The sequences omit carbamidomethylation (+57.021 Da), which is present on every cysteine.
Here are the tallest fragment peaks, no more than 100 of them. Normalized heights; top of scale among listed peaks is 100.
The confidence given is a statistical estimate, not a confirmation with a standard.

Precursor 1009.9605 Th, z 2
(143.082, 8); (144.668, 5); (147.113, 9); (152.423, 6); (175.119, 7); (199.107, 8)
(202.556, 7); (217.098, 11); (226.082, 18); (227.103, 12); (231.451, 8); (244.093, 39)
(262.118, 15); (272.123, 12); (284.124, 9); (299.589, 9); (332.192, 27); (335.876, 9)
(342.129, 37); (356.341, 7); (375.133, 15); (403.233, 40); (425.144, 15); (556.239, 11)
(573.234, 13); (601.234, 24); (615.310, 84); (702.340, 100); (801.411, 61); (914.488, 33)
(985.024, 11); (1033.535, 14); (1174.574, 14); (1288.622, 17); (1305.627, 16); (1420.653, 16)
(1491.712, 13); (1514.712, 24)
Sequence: ENFNPEDCVIVSPDAGGAK (confidence 99%)
Mods: only the fixed ones | Elemental formula: C85H131N23O32S | Calculated mass: 2017.9051 Da | Precursor error: +0.7 ppm | Intensity explained: 70% | Cleavages seen: 10 of 18 | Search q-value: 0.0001 | Protein: ribose-phosphate diphosphokinase (MMYC01_207347, A0A175VX90) | Organism: Madurella mycetomatis | Measured neutral mass: 2017.906 Da
Peak labels:
y1 147.113
PE-CO internal 199.107
b2-H2O 226.082
PE internal 227.103
b2 244.093
NF internal 262.118
PDA internal 284.124
y4 332.192
PED internal 342.129
DCV internal 375.133
y5 403.233
y7 615.310
y8 702.340
y9 801.411
y10 914.488
y13 1288.622
y15 1514.712

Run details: Species of origin: Madurella mycetomatis. Recorded for this sample: strain: MM55; material: mycelia; treatment: iron limitation; time: 7 days; medium: iron-deplete yeast nitrogen base with glucose and glutamine, pH 6.5; extract: SDS lysate, FASP tryptic digest. Cleaved with trypsin. These are HCD spectra acquired on Q Exactive.